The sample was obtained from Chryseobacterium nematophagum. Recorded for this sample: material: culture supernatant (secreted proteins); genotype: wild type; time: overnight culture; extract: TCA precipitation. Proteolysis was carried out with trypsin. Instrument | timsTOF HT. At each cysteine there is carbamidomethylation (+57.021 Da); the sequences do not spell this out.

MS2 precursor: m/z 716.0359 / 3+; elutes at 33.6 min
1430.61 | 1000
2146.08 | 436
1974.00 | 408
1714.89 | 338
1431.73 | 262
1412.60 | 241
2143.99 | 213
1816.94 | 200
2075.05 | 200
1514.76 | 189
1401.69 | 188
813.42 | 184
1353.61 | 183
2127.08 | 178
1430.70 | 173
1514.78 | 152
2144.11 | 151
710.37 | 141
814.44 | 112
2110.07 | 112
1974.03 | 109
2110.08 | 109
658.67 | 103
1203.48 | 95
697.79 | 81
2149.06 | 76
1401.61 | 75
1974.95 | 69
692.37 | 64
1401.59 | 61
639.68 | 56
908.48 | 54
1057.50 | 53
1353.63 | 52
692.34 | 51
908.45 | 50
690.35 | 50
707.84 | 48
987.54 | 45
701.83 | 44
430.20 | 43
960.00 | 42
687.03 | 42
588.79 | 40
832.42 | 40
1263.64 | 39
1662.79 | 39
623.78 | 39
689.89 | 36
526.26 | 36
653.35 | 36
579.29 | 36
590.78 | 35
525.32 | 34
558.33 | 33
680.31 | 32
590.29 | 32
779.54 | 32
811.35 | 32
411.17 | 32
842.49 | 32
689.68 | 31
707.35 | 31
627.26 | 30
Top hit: ATGTTSILHVDQDEYIARR, probability 90%
Chemical formula: C91H148N28O32
Theoretical neutral mass: 2145.0814 Da
Explained intensity: 23%
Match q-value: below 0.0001
Ion assignments:
1430.61 | 1000 [unknown]
2146.08 | 436 [unknown]
1974.00 | 408 [y17]
1714.89 | 338 [y14]
1431.73 | 262 [unknown]
1412.60 | 241 [unknown]
2143.99 | 213 [unknown]
1816.94 | 200 [unknown]
2075.05 | 200 [y18]
1514.76 | 189 [unknown]
1401.69 | 188 [y11]
813.42 | 184 [unknown]
1353.61 | 183 [unknown]
2127.08 | 178 [unknown]
1430.70 | 173 [unknown]
1514.78 | 152 [y12]
2144.11 | 151 [unknown]
710.37 | 141 [parent-NH3^3]
814.44 | 112 [y13^2]
2110.07 | 112 [unknown]
1974.03 | 109 [unknown]
2110.08 | 109 [unknown]
658.67 | 103 [unknown]
1203.48 | 95 [unknown]
697.79 | 81 [unknown]
2149.06 | 76 [unknown]
1401.61 | 75 [unknown]
1974.95 | 69 [unknown]
692.37 | 64 [unknown]
1401.59 | 61 [unknown]
639.68 | 56 [unknown]
908.48 | 54 [y15^2]
1057.50 | 53 [unknown]
1353.63 | 52 [unknown]
692.34 | 51 [y11-H2O^2]
908.45 | 50 [b17^2]
690.35 | 50 [unknown]
707.84 | 48 [unknown]
987.54 | 45 [unknown]
701.83 | 44 [unknown]
430.20 | 43 [unknown]
960.00 | 42 [unknown]
687.03 | 42 [unknown]
588.79 | 40 [unknown]
832.42 | 40 [unknown]
1263.64 | 39 [unknown]
1662.79 | 39 [unknown]
623.78 | 39 [unknown]
689.89 | 36 [unknown]
526.26 | 36 [unknown]
653.35 | 36 [unknown]
579.29 | 36 [unknown]
590.78 | 35 [unknown]
525.32 | 34 [unknown]
558.33 | 33 [unknown]
680.31 | 32 [unknown]
590.29 | 32 [unknown]
779.54 | 32 [unknown]
811.35 | 32 [unknown]
411.17 | 32 [unknown]
842.49 | 32 [unknown]
689.68 | 31 [unknown]
707.35 | 31 [unknown]
627.26 | 30 [unknown]